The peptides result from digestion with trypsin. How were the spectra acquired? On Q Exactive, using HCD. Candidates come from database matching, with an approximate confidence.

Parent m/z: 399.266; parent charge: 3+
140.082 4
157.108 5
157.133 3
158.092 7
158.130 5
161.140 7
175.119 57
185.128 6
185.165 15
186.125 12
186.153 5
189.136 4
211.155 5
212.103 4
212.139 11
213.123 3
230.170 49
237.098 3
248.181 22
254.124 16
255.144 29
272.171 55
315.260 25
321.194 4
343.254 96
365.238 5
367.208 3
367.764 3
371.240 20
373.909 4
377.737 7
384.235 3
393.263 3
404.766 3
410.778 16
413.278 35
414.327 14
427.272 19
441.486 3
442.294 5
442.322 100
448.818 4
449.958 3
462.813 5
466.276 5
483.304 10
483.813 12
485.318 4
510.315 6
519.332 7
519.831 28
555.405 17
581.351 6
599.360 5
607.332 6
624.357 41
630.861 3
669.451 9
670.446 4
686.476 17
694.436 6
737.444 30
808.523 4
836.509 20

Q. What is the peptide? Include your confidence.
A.
1. [TMT6plex]-LVINRVPR | 0.99

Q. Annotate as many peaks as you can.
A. 442.322 b2 | 343.254 b1 | 175.119 y1 | 272.171 y2 | 230.170 intact tag | 624.357 y5-NH3 | 413.278 b5 2+ | 737.444 y6-NH3 | 255.144 y2-NH3 | 315.260 a1 | 371.240 y3 | 836.509 y7-NH3 | 427.272 y7 2+ | 555.405 b3 | 414.327 a2 | 186.125 y3 2+ | 483.304 int(VINR) | 669.451 b4 | 158.092 y1-NH3 | 377.737 y6 2+ | 510.315 y4-NH3 | 157.108 y1-H2O | 462.813 b6 2+ | 808.523 b5-NH3 | 321.194 y5 2+ | 404.766 b5-NH3 2+ | 393.263 parent-H2O 3+ | 384.235 int(INR)

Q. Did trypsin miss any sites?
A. Yes: after R5 (1 in all).

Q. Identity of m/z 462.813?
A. m/z 462.813 corresponds to b6 2+, i.e. the first 6 residues (LVINRV), charge 2+.